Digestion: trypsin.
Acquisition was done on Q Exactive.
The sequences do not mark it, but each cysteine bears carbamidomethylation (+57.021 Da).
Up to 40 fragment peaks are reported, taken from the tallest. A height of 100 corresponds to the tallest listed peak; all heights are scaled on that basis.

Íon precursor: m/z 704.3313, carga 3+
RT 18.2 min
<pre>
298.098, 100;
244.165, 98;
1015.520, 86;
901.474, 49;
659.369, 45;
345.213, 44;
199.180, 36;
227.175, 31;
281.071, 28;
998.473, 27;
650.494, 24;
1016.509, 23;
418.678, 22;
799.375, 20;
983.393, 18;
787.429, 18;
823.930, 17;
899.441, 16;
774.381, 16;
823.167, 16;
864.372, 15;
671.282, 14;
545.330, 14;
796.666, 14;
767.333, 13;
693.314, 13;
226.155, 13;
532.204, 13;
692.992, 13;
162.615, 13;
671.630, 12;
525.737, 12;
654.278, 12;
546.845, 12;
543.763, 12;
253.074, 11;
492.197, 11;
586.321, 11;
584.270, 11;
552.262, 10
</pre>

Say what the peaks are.
y2-H2O 226.155 | y2 244.165 | b2 298.098 | y3 345.213 | b8^2 492.197 | y5 545.330 | b11-NH3^2 654.278 | y6 659.369 | y7 787.429 | y8 901.474 | b8 983.393 | y9 1015.520

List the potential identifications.
CHPKEDESLNNQNSLTPK
Confidence: 99%